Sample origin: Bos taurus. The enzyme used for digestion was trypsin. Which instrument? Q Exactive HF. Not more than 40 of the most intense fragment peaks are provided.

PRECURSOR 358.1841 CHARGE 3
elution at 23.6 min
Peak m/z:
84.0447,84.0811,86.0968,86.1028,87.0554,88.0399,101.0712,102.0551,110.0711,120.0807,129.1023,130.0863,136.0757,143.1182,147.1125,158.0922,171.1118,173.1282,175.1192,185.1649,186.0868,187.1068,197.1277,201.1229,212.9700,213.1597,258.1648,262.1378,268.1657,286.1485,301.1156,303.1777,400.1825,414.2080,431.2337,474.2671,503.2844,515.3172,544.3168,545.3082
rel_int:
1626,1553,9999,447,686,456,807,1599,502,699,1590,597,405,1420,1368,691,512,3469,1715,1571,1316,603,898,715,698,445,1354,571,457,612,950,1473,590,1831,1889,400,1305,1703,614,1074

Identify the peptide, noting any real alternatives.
{"NADVELQQR": "very high, 99%"}

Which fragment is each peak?
ion	m/z
y1 +R	175.1192
y2 +Q	303.1777
y3 +Q	431.2337
y4 +L	544.3168
b2 +NA	186.0868
b3 +D	301.1156
b4 +V	400.1825
y2-NH3	286.1485
y3-NH3	414.2080
a1	87.0554
a2	158.0922
imm. E-H2O	84.0447
imm. L/I	86.0968
imm. D	88.0399
imm. Q	101.0712
imm. E	102.0551

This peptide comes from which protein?
AP-2 complex subunit alpha-2 (AP2A2, Q0VCK5), residues 571 to 579; the same sequence is also encoded elsewhere (other genes: 1).

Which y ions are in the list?
y1, y2, y3 and y4.

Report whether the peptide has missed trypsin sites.
There are none.